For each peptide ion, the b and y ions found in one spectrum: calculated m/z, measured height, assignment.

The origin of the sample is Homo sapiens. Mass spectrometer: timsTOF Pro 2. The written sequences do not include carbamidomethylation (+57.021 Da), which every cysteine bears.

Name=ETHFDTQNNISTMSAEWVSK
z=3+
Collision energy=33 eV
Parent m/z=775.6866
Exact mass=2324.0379
234.145  8% [y2]
368.156  4% [b3]
403.706  21% [y7 2+]
469.226  20% [y8 2+]
487.204  23% [b8 2+]
515.225  3% [b4]
519.293  24% [y4]
519.750  15% [y9 2+]
544.226  100% [b9 2+]
563.266  25% [y10 2+]
600.768  21% [b10 2+]
630.252  18% [b5]
644.284  9% [b11 2+]
648.335  11% [y5]
694.807  9% [b12 2+]
719.372  23% [y6]
731.299  20% [b6]
760.328  12% [b13 2+]
806.404  56% [y7]
859.358  13% [b7]
903.884  3% [b16 2+]
937.445  18% [y8]
973.401  7% [b8]
996.923  18% [b17 2+]
1038.492  11% [y9]
1047.981  15% [y18 2+]
1087.444  20% [b9]
1125.525  27% [y10]
1200.528  7% [b10]
1287.560  7% [b11]
1352.651  11% [y12]
//

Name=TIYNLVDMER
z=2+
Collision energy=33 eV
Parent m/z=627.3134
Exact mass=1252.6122
304.162  41% [y2]
378.202  31% [b3]
435.202  34% [y3]
492.245  31% [b4]
550.229  34% [y4]
649.297  100% [y5]
762.381  55% [y6]
819.425  6% [b7]
876.424  48% [y7]
1039.488  47% [y8]
1152.572  7% [y9]
//

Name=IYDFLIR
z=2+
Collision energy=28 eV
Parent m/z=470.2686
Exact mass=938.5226
288.203  40% [y2]
392.182  33% [b3]
401.287  74% [y3]
548.355  56% [y4]
663.382  100% [y5]
826.446  48% [y6]
//

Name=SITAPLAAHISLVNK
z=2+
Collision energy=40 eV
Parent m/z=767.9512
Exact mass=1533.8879
201.123  72% [b2]
261.156  77% [y2]
302.171  77% [b3]
360.224  39% [y3]
373.208  36% [b4]
470.261  20% [b5]
560.340  75% [y5]
583.345  100% [b6]
673.424  20% [y6]
725.419  62% [b8]
810.483  64% [y7]
862.478  16% [b9]
881.520  31% [y8]
952.557  39% [y9]
975.562  73% [b10]
1062.594  17% [b11]
1065.641  16% [y10]
1162.694  31% [y11]
//

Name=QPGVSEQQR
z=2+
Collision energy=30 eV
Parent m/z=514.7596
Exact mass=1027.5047
226.119  15% [b2]
303.178  8% [y2]
431.236  13% [y3]
560.279  26% [y4]
647.311  100% [y5]
746.379  16% [y6]
803.401  80% [y7]
900.453  7% [y8]
//

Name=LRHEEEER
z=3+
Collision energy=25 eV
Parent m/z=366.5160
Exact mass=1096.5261
204.129  66% [b3 2+]
268.651  63% [b4 2+]
270.192  73% [b2]
304.162  99% [y2]
407.251  63% [b3]
414.678  74% [y6 2+]
433.204  51% [y3]
492.728  78% [y7 2+]
536.294  48% [b4]
562.247  100% [y4]
665.337  14% [b5]
691.289  78% [y5]
//

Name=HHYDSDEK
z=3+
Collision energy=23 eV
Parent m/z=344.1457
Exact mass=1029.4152
275.125  88% [b2]
276.155  100% [y2]
277.111  90% [b4 2+]
297.124  21% [y5 2+]
320.627  72% [b5 2+]
378.141  99% [b6 2+]
391.182  69% [y3]
438.188  41% [b3]
478.214  57% [y4]
553.215  34% [b4]
593.241  43% [y5]
640.247  34% [b5]
755.274  60% [b6]
756.305  31% [y6]
//

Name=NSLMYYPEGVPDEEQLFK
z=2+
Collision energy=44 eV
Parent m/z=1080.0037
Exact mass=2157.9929
294.181  25% [y2]
315.166  41% [b3]
407.265  30% [y3]
446.207  48% [b4]
609.270  100% [b5]
664.366  53% [y5]
772.333  35% [b6]
793.409  65% [y6]
1005.489  22% [y8]
1161.579  41% [y10]
1290.621  27% [y11]
1387.674  43% [y12]
1550.737  24% [y13]
//

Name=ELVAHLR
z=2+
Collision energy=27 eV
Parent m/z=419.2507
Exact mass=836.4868
243.134  12% [b2]
288.203  26% [y2]
425.262  33% [y3]
496.299  100% [y4]
595.367  76% [y5]
708.452  16% [y6]
//